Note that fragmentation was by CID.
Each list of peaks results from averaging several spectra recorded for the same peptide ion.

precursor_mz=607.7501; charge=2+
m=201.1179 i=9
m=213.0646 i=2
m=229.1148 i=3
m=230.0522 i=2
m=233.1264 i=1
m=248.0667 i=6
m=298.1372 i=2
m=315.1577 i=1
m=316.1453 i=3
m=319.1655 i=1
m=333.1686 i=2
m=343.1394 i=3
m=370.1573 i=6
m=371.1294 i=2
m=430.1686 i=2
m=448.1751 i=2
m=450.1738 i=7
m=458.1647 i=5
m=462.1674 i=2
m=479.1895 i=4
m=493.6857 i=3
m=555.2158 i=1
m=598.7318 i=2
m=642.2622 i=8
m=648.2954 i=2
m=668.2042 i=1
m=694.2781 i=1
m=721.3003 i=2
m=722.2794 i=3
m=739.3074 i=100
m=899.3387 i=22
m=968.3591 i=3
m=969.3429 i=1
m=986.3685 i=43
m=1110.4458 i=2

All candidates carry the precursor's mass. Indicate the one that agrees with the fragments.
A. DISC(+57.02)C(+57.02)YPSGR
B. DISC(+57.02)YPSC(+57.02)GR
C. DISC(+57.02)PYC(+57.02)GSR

C, i.e. DISC(+57.02)PYC(+57.02)GSR.

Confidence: 0.99
Peak labels:
* 201.12 = a2
* 229.11 = b2
* 230.05 = int(SC(+57.02)-H2O)
* 248.07 = int(SC(+57.02))
* 298.14 = b3-H2O
* 316.15 = b3
* 319.17 = y3
* 370.16 = y6++
* 450.17 = y7++
* 458.16 = b4-H2O
* 462.17 = y4-NH3
* 479.19 = y4
* 493.69 = y8++
* 555.22 = b5-H2O
* 598.73 = parent-H2O++
* 642.26 = y5
* 721.30 = y6-H2O
* 722.28 = y6-NH3
* 739.31 = y6
* 899.34 = y7
* 968.36 = y8-H2O
* 969.34 = y8-NH3
* 986.37 = y8